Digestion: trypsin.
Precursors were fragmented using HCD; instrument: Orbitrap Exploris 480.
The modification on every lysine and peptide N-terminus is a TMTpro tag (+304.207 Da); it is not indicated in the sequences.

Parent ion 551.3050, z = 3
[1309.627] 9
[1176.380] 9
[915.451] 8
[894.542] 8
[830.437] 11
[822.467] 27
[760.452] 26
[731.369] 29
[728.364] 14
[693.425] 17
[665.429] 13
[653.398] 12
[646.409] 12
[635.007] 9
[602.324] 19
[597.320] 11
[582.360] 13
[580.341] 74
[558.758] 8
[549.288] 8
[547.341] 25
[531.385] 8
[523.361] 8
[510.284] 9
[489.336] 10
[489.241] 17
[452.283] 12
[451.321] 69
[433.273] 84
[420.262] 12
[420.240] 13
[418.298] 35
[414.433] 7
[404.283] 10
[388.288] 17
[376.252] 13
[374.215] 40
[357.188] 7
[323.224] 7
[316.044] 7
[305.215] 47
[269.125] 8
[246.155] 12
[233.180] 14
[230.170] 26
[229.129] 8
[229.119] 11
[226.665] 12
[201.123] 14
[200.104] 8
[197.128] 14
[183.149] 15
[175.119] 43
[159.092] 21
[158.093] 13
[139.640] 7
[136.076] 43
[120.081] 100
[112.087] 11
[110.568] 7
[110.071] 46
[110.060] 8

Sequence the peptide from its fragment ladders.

Precursor at m/z 551.3050 and 3+, hence neutral mass 1650.893 Da.

From a start of water plus a proton (19.018), the y ions read from the C-terminal end:
y1 175.119: +156.101 = R
y2 246.155: +71.036 = A
y3 374.215: +128.060 = Q
y4 489.241: +115.026 = D
y5 602.324: +113.083 = L/I
y6 731.369: +129.045 = E
y7 830.437: +99.068 = V
MH+ minus the last y ion: 821.46 = a gap (residues unknown)

b ions: N-terminus first, starting mass one proton (1.007):
b1 433.273: +432.266 = Q with the terminal +304.21
b2 580.341: +147.068 = F
b3 693.425: +113.084 = L/I
b4 822.467: +129.042 = E

Sequence matched: QFLEVELDQAR (theoretical mass 1650.890 Da). These steps cannot tell L from I.

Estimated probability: 99%
Matched peaks:
175.12,y1
246.16,y2
374.22,y3
489.24,y4
602.32,y5
731.37,y6
830.44,y7
433.27,b1
580.34,b2
693.43,b3
822.47,b4
158.09,y1-NH3
229.13,y2-NH3
357.19,y3-NH3
665.43,a3
200.10,internal QA
201.12,internal EV-CO
229.12,internal EV
112.09,Imm-R-NH3
120.08,Imm-F
305.22,whole tag